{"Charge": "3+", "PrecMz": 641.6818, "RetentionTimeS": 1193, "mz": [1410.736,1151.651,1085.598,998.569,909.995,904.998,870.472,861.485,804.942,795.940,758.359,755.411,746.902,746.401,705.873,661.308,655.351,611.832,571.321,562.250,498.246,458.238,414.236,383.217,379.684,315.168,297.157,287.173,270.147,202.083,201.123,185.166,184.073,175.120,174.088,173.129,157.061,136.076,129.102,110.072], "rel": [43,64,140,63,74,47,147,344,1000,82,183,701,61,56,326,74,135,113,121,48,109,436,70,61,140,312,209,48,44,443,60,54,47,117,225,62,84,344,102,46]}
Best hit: NSIVVTSHSKDLALPGER (confidence 0.99)
Molecular formula: C82H139N25O28
Monoisotopic mass: 1922.0221 Da
Mass error: +0.7 ppm
Share of listed intensity explained: 80%
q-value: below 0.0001
Neutral mass: 1922.024 Da
Order not shown by the fragments: D11-A13, P15-E17
Fragment annotation: {"y1": 175.120, "y4": 458.238, "y5": 571.321, "y8": 870.472, "y9": 998.569, "y10": 1085.598, "y11 2+": 611.832, "y12 2+": 655.351, "y13": 1410.736, "y13 2+": 705.873, "y14 2+": 755.411, "y15 2+": 804.942, "y16 2+": 861.485, "y17 2+": 904.998, "b2": 202.083, "b3": 315.168, "b4": 414.236, "y14-H2O 2+": 746.401, "y15-H2O 2+": 795.940, "b2-H2O": 184.073, "b3-H2O": 297.157, "a2": 174.088, "a3": 287.173, "SI-CO internal": 173.129, "SI internal": 201.123, "imm(H)": 110.072, "y14-H2O 2+ 13C": 746.902}
Probably co-isolated: SNLGLTHHM[+15.9949]FGRDHAGVGTYYDPYDAHR [z=5] - y3 383.217, y4 498.246, y5 661.308, y6 758.359

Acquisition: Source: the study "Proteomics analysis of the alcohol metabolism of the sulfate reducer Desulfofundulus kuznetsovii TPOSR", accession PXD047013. In terms of species, the sample is from Desulfofundulus sp. TPOSR. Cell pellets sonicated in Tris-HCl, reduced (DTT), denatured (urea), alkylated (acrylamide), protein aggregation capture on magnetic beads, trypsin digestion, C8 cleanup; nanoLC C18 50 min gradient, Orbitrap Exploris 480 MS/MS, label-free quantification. Recorded for this sample: strain: TPOSR (DSM 110707); genome: GCF_011393055.1; material: cells; treatment: lactate (20 mM) as electron donor; time: mid-exponential phase. The digest was prepared with trypsin. The instrument in this experiment was Orbitrap Exploris 480; ions were fragmented by HCD.